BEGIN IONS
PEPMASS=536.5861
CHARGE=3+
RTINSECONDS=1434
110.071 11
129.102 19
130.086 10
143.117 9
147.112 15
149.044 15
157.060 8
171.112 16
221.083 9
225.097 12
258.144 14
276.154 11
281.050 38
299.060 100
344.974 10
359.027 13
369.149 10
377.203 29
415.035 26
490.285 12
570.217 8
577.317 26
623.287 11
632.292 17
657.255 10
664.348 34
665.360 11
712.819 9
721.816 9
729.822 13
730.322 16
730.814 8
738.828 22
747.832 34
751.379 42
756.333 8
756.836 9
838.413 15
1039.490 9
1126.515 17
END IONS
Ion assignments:
m/z 147.11: y1+ +K
m/z 276.15: y2+ +E
m/z 377.20: y3+ +T
m/z 490.29: y4+ +L
m/z 577.32: y5+ +S
m/z 664.35: y6+ +S
m/z 751.38: y7+ +S
m/z 838.41: y8+ +S
m/z 1039.49: y10+ +NS
m/z 1126.52: y11+ +S
m/z 632.29: y12++ +H
m/z 747.83: y15++ +GSS
m/z 171.11: b2+ +LG
m/z 258.14: b3+ +S
m/z 129.10: y1-H2O+
m/z 130.09: y1-NH3+
m/z 623.29: y12-H2O++
m/z 738.83: y15-H2O++
m/z 143.12: a2+
m/z 225.10: internal SH
m/z 369.15: internal GSSH
m/z 110.07: Imm-H
Call: LGSSHSNSSSSSLTEK
Confidence: 0.99
Mods: none | Theoretical neutral mass: 1606.7435 Da | Precursor mass error: -4.3 ppm | Species: Homo sapiens | Measured neutral mass: 1606.736 Da | Residues whose order the peaks leave open: N7-S8

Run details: Sample: Homo sapiens. The spectra were recorded with HCD fragmentation.